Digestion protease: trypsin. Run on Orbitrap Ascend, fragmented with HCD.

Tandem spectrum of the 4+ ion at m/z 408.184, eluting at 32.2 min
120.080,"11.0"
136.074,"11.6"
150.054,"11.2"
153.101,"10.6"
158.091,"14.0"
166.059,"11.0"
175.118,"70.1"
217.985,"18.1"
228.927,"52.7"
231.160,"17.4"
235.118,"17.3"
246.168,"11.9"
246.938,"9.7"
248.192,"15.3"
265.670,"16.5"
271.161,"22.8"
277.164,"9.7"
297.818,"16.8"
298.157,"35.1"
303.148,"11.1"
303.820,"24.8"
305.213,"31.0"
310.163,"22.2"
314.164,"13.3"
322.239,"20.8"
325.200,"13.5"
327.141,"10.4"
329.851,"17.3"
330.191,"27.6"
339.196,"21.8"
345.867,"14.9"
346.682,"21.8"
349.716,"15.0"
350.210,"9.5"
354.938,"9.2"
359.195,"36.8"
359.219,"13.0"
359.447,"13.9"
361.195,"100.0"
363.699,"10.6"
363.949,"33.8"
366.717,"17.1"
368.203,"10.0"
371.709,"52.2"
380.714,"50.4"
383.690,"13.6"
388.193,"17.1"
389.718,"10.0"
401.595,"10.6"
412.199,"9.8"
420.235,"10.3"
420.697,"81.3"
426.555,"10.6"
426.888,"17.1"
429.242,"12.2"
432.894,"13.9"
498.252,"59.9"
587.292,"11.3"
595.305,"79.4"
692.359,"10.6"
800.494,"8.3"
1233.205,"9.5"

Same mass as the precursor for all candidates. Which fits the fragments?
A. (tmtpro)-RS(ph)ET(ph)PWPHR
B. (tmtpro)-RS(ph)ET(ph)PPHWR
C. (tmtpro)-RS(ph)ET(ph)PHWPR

B fits best. Counting the matched b and y ions gives 6 for A, 8 for B and 6 for C.

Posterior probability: 99%
Fragment annotation:
158.09,y1-NH3
175.12,y1
231.16,b1(2+)
265.67,b2-H3PO4(2+)
298.16,y4(2+)
305.21,tag ion
330.19,b3-H3PO4(2+)
346.68,y5(2+)
361.20,y2
383.69,p-H3PO4(4+)
420.70,b4-H3PO4(2+)
498.25,y3
595.31,y4
692.36,y5